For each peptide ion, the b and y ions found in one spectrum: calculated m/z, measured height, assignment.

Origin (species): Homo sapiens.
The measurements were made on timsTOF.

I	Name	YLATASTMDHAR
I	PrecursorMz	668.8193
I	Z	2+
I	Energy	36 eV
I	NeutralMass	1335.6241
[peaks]
mass: 989.447 intensity: 100 assignment: y9
mass: 348.192 intensity: 96 assignment: b3
mass: 817.362 intensity: 70 assignment: y7
mass: 383.215 intensity: 66 assignment: y3
mass: 498.242 intensity: 66 assignment: y4
mass: 1060.484 intensity: 55 assignment: y10
mass: 888.399 intensity: 51 assignment: y8
mass: 730.330 intensity: 49 assignment: y6
mass: 449.239 intensity: 48 assignment: b4
mass: 277.155 intensity: 41 assignment: b2
mass: 839.397 intensity: 33 assignment: b8
mass: 1173.568 intensity: 24 assignment: y11
mass: 629.282 intensity: 22 assignment: y5

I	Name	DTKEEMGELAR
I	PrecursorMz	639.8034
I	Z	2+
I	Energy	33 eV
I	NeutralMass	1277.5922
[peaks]
mass: 805.387 intensity: 100 assignment: y7
mass: 934.430 intensity: 93 assignment: y8
mass: 488.283 intensity: 59 assignment: y4
mass: 246.156 intensity: 59 assignment: y2
mass: 359.240 intensity: 50 assignment: y3
mass: 474.219 intensity: 50 assignment: b4
mass: 545.304 intensity: 49 assignment: y5
mass: 1033.451 intensity: 41 assignment: b9
mass: 603.262 intensity: 33 assignment: b5
mass: 791.324 intensity: 32 assignment: b7
mass: 345.177 intensity: 31 assignment: b3
mass: 676.345 intensity: 31 assignment: y6
mass: 734.303 intensity: 29 assignment: b6
mass: 920.367 intensity: 28 assignment: b8
mass: 1062.525 intensity: 28 assignment: y9
mass: 1104.488 intensity: 23 assignment: b10

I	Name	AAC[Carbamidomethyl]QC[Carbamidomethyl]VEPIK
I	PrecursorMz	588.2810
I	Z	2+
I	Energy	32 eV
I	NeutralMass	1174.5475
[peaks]
mass: 357.250 intensity: 100 assignment: y3
mass: 745.391 intensity: 60 assignment: y6
mass: 486.292 intensity: 55 assignment: y4
mass: 873.450 intensity: 39 assignment: y7
mass: 303.112 intensity: 25 assignment: b3
mass: 690.270 intensity: 24 assignment: b6
mass: 585.361 intensity: 21 assignment: y5
mass: 1033.480 intensity: 19 assignment: y8
mass: 819.312 intensity: 16 assignment: b7
mass: 916.365 intensity: 15 assignment: b8
mass: 260.197 intensity: 14 assignment: y2
mass: 1104.518 intensity: 14 assignment: y9
mass: 591.201 intensity: 11 assignment: b5
mass: 431.171 intensity: 9 assignment: b4

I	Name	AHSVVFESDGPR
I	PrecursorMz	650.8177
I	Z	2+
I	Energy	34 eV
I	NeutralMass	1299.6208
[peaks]
mass: 395.204 intensity: 100 assignment: b4
mass: 660.295 intensity: 84 assignment: y6
mass: 329.193 intensity: 75 assignment: y3
mass: 1092.532 intensity: 75 assignment: y10
mass: 641.341 intensity: 66 assignment: b6
mass: 906.432 intensity: 66 assignment: y8
mass: 296.135 intensity: 57 assignment: b3
mass: 1005.500 intensity: 54 assignment: y9
mass: 807.363 intensity: 50 assignment: y7
mass: 972.442 intensity: 46 assignment: b9
mass: 494.272 intensity: 45 assignment: b5

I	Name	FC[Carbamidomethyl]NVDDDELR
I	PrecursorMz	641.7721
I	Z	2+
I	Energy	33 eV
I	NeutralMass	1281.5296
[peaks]
mass: 762.326 intensity: 100 assignment: y6
mass: 975.438 intensity: 45 assignment: y8
mass: 861.395 intensity: 35 assignment: y7
mass: 288.203 intensity: 30 assignment: y2
mass: 417.246 intensity: 26 assignment: y3
mass: 1135.468 intensity: 26 assignment: y9
mass: 521.218 intensity: 21 assignment: b4
mass: 308.106 intensity: 20 assignment: b2
mass: 532.273 intensity: 20 assignment: y4
mass: 422.149 intensity: 14 assignment: b3
mass: 647.299 intensity: 13 assignment: y5
mass: 751.272 intensity: 13 assignment: b6
mass: 1108.425 intensity: 11 assignment: b9

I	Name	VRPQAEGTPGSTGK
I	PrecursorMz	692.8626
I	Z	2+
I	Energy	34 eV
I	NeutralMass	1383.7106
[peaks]
mass: 392.214 intensity: 100 assignment: y4
mass: 546.288 intensity: 99 assignment: y6
mass: 449.235 intensity: 75 assignment: y5
mass: 704.357 intensity: 75 assignment: y8
mass: 552.325 intensity: 58 assignment: b5
mass: 738.389 intensity: 57 assignment: b7
mass: 839.437 intensity: 57 assignment: b8
mass: 1080.543 intensity: 41 assignment: b11
mass: 993.511 intensity: 36 assignment: b10
mass: 1238.612 intensity: 35 assignment: b13
mass: 1129.548 intensity: 28 assignment: y12

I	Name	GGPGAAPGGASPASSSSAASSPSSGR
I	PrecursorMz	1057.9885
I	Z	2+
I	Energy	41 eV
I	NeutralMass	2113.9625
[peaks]
mass: 232.140 intensity: 100 assignment: y2
mass: 503.257 intensity: 96 assignment: y5
mass: 780.363 intensity: 66 assignment: b11
mass: 1335.614 intensity: 57 assignment: y15
mass: 340.162 intensity: 54 assignment: b5
mass: 819.396 intensity: 54 assignment: y9
mass: 590.289 intensity: 39 assignment: y6
mass: 1612.720 intensity: 39 assignment: b21
mass: 693.331 intensity: 36 assignment: b10
mass: 677.321 intensity: 31 assignment: y7
mass: 748.358 intensity: 31 assignment: y8

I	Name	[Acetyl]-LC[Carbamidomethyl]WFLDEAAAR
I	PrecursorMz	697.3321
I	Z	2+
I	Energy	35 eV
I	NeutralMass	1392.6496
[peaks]
mass: 745.384 intensity: 100 assignment: y7
mass: 892.452 intensity: 96 assignment: y8
mass: 316.133 intensity: 57 assignment: b2
mass: 649.280 intensity: 37 assignment: b4
mass: 388.230 intensity: 32 assignment: y4
mass: 517.273 intensity: 30 assignment: y5
mass: 1078.532 intensity: 28 assignment: y9
mass: 632.300 intensity: 23 assignment: y6
mass: 1006.434 intensity: 17 assignment: b7
mass: 1148.508 intensity: 15 assignment: b9
mass: 246.156 intensity: 11 assignment: y2
mass: 1238.562 intensity: 10 assignment: y10
mass: 502.212 intensity: 9 assignment: b3
mass: 877.391 intensity: 8 assignment: b6
mass: 317.193 intensity: 7 assignment: y3
mass: 762.364 intensity: 7 assignment: b5
mass: 1077.471 intensity: 6 assignment: b8

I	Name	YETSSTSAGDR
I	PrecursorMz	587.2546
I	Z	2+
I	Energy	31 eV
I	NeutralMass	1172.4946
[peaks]
mass: 780.348 intensity: 100 assignment: y8
mass: 881.396 intensity: 74 assignment: y9
mass: 693.316 intensity: 57 assignment: y7
mass: 606.284 intensity: 53 assignment: y6
mass: 293.113 intensity: 48 assignment: b2
mass: 505.237 intensity: 29 assignment: y5
mass: 418.204 intensity: 28 assignment: y4
mass: 394.161 intensity: 25 assignment: b3
mass: 347.167 intensity: 16 assignment: y3
mass: 1010.439 intensity: 13 assignment: y10
mass: 884.363 intensity: 9 assignment: b9
mass: 669.273 intensity: 9 assignment: b6
mass: 827.342 intensity: 7 assignment: b8
mass: 481.193 intensity: 7 assignment: b4
mass: 999.390 intensity: 5 assignment: b10
mass: 290.146 intensity: 5 assignment: y2

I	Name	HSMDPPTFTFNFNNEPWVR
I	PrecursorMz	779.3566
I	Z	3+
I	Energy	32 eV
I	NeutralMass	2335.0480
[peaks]
mass: 557.319 intensity: 100 assignment: y4
mass: 890.375 intensity: 99 assignment: b15++
mass: 686.362 intensity: 74 assignment: y5
mass: 383.663 intensity: 71 assignment: b7++
mass: 914.448 intensity: 69 assignment: y7
mass: 457.197 intensity: 67 assignment: b8++
mass: 766.319 intensity: 54 assignment: b7
mass: 661.817 intensity: 53 assignment: y10++
mass: 588.283 intensity: 51 assignment: y9++
mass: 711.811 intensity: 49 assignment: b12++
mass: 471.166 intensity: 48 assignment: b4
mass: 638.277 intensity: 47 assignment: b11++
mass: 507.721 intensity: 46 assignment: b9++
mass: 581.255 intensity: 42 assignment: b10++
mass: 1175.559 intensity: 42 assignment: y9
mass: 825.854 intensity: 41 assignment: b14++
mass: 1031.941 intensity: 41 assignment: b17++
mass: 712.341 intensity: 38 assignment: y11++
mass: 1322.628 intensity: 36 assignment: y10
mass: 274.187 intensity: 35 assignment: y2
mass: 913.387 intensity: 35 assignment: b8
mass: 1423.675 intensity: 35 assignment: y11
mass: 1422.615 intensity: 34 assignment: b12
mass: 1014.435 intensity: 33 assignment: b9
mass: 800.405 intensity: 31 assignment: y6
mass: 1081.475 intensity: 30 assignment: b18++
mass: 1275.546 intensity: 27 assignment: b11
mass: 460.267 intensity: 26 assignment: y3
mass: 1161.503 intensity: 26 assignment: b10
mass: 568.218 intensity: 25 assignment: b5
mass: 933.452 intensity: 25 assignment: y15++
mass: 356.139 intensity: 22 assignment: b3
mass: 1061.516 intensity: 16 assignment: y8

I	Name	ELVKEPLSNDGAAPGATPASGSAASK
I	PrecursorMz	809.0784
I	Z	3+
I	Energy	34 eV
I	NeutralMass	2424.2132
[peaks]
mass: 627.322 intensity: 100 assignment: b12++
mass: 551.280 intensity: 80 assignment: y13++
mass: 739.878 intensity: 78 assignment: b15++
mass: 825.920 intensity: 69 assignment: b17++
mass: 775.394 intensity: 66 assignment: y9
mass: 775.396 intensity: 66 assignment: b16++
mass: 809.477 intensity: 63 assignment: b7
mass: 591.804 intensity: 54 assignment: b11++
mass: 711.367 intensity: 50 assignment: b14++
mass: 563.293 intensity: 44 assignment: b10++
mass: 678.342 intensity: 43 assignment: y8
mass: 1004.501 intensity: 41 assignment: y12
mass: 947.479 intensity: 40 assignment: y11
mass: 1101.553 intensity: 40 assignment: y13
mass: 662.841 intensity: 34 assignment: b13++
mass: 876.442 intensity: 33 assignment: y10
mass: 913.948 intensity: 31 assignment: y21++
mass: 586.799 intensity: 31 assignment: y14++
mass: 1324.674 intensity: 30 assignment: b13
mass: 1172.591 intensity: 20 assignment: y14

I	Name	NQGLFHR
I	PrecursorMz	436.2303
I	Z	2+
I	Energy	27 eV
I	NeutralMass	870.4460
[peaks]
mass: 629.352 intensity: 100 assignment: y5
mass: 459.246 intensity: 60 assignment: y3
mass: 300.130 intensity: 25 assignment: b3
mass: 757.410 intensity: 24 assignment: y6
mass: 572.330 intensity: 23 assignment: y4
mass: 312.178 intensity: 16 assignment: y2
mass: 243.109 intensity: 15 assignment: b2
mass: 413.214 intensity: 14 assignment: b4